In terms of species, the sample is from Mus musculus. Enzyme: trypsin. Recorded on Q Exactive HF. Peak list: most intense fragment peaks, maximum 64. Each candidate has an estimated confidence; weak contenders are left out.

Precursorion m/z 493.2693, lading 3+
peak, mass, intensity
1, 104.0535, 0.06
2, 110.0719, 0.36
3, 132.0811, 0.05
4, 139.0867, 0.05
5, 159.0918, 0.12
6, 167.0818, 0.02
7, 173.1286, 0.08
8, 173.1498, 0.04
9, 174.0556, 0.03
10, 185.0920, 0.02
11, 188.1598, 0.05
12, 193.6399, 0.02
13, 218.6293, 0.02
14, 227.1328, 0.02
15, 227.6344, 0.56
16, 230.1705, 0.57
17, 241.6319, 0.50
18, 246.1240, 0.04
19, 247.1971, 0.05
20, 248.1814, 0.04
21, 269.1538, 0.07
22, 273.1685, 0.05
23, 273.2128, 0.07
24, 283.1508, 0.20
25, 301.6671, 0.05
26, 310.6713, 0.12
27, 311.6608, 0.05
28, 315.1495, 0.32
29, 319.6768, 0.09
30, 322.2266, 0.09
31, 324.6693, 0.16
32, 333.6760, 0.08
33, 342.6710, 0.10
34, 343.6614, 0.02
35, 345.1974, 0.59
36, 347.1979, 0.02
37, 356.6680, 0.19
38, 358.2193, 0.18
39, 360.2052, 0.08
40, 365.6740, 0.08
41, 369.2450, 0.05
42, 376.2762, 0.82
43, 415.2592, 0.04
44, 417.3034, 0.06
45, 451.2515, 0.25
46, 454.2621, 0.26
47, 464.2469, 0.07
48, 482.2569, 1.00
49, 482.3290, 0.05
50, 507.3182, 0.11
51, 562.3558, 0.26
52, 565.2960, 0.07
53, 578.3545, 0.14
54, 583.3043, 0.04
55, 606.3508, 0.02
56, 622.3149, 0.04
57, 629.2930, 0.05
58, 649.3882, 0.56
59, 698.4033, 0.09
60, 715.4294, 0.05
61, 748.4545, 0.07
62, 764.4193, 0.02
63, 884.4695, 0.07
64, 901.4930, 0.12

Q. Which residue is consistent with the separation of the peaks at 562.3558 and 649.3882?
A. The step is 87.0324; serine (S) has residue mass 87.0320 and matches it.

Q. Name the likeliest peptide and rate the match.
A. [TMT6plex]-DHM[Oxidation]TVSWK[TMT6plex] (prob. 0.99)

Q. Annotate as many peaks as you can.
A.
376.2762 y(1) +K[TMT6plex]
562.3558 y(2) +W
649.3882 y(3) +S
748.4545 y(4) +V
345.1974 b(1) +[TMT6plex]-D
482.2569 b(2) +H
241.6319 b(2)++
629.2930 b(3) +M[Oxidation]
315.1495 b(3)++
365.6740 b(4)++ +T
273.1685 y(2)-NH3++
464.2469 b(2)-H2O
565.2960 b(3)-CH4SO
356.6680 b(4)-H2O++
454.2621 a(2)
104.0535 imm(M)
110.0719 imm(H)
159.0918 imm(W)
230.1705 tag ion
Looks chimeric with: [TMT6plex]-RLTDADAMK[TMT6plex], 3+, precursor 493.62. Ions: y(2) 507.3182, y(3) 578.3545, b(4) 715.4294, y(5) 764.4193, b(6) 901.4930